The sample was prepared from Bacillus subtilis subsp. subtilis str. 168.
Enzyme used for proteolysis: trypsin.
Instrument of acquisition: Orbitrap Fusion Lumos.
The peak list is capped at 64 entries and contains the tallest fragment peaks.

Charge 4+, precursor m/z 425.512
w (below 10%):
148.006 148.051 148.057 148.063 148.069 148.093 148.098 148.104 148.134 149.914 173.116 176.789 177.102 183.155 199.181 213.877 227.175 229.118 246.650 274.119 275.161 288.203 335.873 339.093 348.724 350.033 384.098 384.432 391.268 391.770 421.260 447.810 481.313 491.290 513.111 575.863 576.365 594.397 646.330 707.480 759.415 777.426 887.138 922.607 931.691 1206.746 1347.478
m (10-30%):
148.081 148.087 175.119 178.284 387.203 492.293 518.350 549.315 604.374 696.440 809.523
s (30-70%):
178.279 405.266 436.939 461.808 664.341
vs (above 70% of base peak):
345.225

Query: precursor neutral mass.
1698.019 Da, which is the difference m/z − 1.00728 multiplied by 4.

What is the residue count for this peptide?
Peptide length = 16 residues.

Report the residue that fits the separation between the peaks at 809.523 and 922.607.
Observed 113.084, residue mass 113.084, matched to leucine or isoleucine (L/I).

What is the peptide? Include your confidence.
  SKKPAALIILDGFGLR	99%

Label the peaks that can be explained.
y3	345.23
b9(2+)	461.81
b8(2+)	405.27
y6	664.34
b8	809.52
y5	549.32
b12(2+)	604.37
b10(2+)	518.35
y1	175.12
y4	492.29
b7	696.44
y4(2+)	246.65
b9	922.61
y7	777.43
y6-H2O	646.33
b11(2+)+i	576.37
b7(2+)	348.72
LI-CO internal	199.18
b11(2+)	575.86
y7-H2O	759.42
LI internal	227.18
y3(2+)	173.12
y5(2+)	275.16
LD internal	229.12
y2	288.20

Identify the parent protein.
2,3-bisphosphoglycerate-independent phosphoglycerate mutase (gpmI, P39773), residues 2 to 17.

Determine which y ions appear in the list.
y1, y2, y3, y4, y5, y6 and y7.